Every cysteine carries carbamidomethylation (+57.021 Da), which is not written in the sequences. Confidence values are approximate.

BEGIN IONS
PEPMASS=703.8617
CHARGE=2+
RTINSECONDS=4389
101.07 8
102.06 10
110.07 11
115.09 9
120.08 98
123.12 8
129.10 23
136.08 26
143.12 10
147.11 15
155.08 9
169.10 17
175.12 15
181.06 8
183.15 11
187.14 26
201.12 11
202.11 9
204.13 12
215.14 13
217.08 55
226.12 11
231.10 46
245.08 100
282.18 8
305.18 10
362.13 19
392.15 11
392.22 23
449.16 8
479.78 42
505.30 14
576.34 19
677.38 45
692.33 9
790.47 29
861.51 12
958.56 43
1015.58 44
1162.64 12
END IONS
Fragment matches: 147.11 is y1 +K | 204.13 is y2 +G | 305.18 is y3 +T | 392.22 is y4 +S | 505.30 is y5 +L | 576.34 is y6 +A | 677.38 is y7 +T | 790.47 is y8 +L | 861.51 is y9 +A | 958.56 is y10 +P | 479.78 is y10^2 | 1015.58 is y11 +G | 1162.64 is y12 +F | 245.08 is b2 +DE | 392.15 is b3 +F | 449.16 is b4 +G | 129.10 is y1-H2O | 217.08 is a2 | 155.08 is internal-GP | 169.10 is internal-PA | 187.14 is internal-LT-CO | 201.12 is internal-LS | 215.14 is internal-LT | 226.12 is internal-GPA | 282.18 is internal-PAL | 102.06 is E immonium | 120.08 is F immonium
Rank 1: DEFGPALTALSTGK (confidence 0.99)
Calculated monoisotopic mass: 1405.7089 Da
Explained intensity: 79%
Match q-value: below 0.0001
Stretches of unproven order: D1-E2

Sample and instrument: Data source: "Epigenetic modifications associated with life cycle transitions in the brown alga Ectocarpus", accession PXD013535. Sample source (organism): Ectocarpus siliculosus. Recorded for this sample: strain: Ec32; material: histones from isolated nuclei; extract: acid-extracted histones, SDS-PAGE gel band, protease digest. The proteins underwent trypsin digestion. The measurements used Q Exactive HF-X as the mass spectrometer and HCD for fragmentation.